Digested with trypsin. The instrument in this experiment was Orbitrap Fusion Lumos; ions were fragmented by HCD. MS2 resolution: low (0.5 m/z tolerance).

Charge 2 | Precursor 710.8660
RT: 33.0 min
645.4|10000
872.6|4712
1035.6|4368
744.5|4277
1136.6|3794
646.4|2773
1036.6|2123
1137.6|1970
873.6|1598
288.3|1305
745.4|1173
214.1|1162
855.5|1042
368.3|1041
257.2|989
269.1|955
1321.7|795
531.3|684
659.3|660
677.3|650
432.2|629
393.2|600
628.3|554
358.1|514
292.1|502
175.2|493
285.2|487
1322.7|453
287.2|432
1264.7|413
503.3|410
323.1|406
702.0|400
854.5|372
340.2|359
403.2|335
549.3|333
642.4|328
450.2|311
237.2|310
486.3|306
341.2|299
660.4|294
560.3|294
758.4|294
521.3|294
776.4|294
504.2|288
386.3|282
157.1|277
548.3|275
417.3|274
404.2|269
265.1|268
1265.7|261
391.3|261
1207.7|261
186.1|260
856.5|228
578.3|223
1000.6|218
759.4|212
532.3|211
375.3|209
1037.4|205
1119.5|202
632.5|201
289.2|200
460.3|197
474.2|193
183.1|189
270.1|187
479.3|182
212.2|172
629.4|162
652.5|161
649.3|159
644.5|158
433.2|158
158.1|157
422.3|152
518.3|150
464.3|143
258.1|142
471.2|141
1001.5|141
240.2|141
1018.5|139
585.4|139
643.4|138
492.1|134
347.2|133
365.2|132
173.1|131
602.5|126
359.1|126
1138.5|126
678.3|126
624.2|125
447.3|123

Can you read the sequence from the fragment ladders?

Precursor m/z 710.8660 at 2+ works out to 1419.717 Da neutral mass.

y series, read from the C-terminus, starting from water plus a proton (19.018):
y1 175.2: +156.2 = R
y2 288.3: +113.1 = L/I
y3 417.3: +129.0 = E
y4 548.3: +131.0 = M
y5 645.4: +97.1 = P
y6 744.5: +99.1 = V
y7 872.6: +128.1 = K/Q
y8 1035.6: +163.0 = Y
y9 1136.6: +101.0 = T
y10 1207.7: +71.1 = A
y11 1264.7: +57.0 = G
y12 1321.7: +57.0 = G
Between the last y ion and the whole peptide (MH+): 99.0 = V

b series read N-terminus first; origin at a proton (1.007):
b(n) 157.1: +156.1 = a gap that fits R, or G + V (order open)
b(n) 214.1: +57.0 = G
b(n) 285.2: +71.1 = A
b(n) 386.3: +101.1 = T
b(n) 549.3: +163.0 = Y
b(n) 677.3: +128.0 = K/Q
b(n) 776.4: +99.1 = V

VGGATYQVPMEIR matches; calculated mass 1419.718 Da. Note that the steps do not separate L from I or K from Q.

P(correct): 99%
Fragment matches: 175.2 [y1]; 288.3 [y2]; 417.3 [y3]; 548.3 [y4]; 645.4 [y5]; 744.5 [y6]; 872.6 [y7]; 1035.6 [y8]; 1136.6 [y9]; 1207.7 [y10]; 1264.7 [y11]; 1321.7 [y12]; 157.1 [b2]; 214.1 [b3]; 285.2 [b4]; 386.3 [b5]; 549.3 [b6]; 677.3 [b7]; 776.4 [b8]; 628.3 [y5-17]; 854.5 [y7-18]; 1119.5 [y9-17]; 368.3 [b5-18]; 659.3 [b7-18]; 758.4 [b8-18]; 257.2 [a4]; 521.3 [a6]; 855.5 [b9-18 or y7-17]; 702.0 [precursor-18^2+]; 629.4 [y5-17 isotope]; 646.4 [y5 isotope]; 678.3 [b7 isotope]; 745.4 [y6 isotope]; 1036.6 [y8 isotope]; 1137.6 [y9 isotope]; 1265.7 [y11 isotope]; 1322.7 [y12 isotope]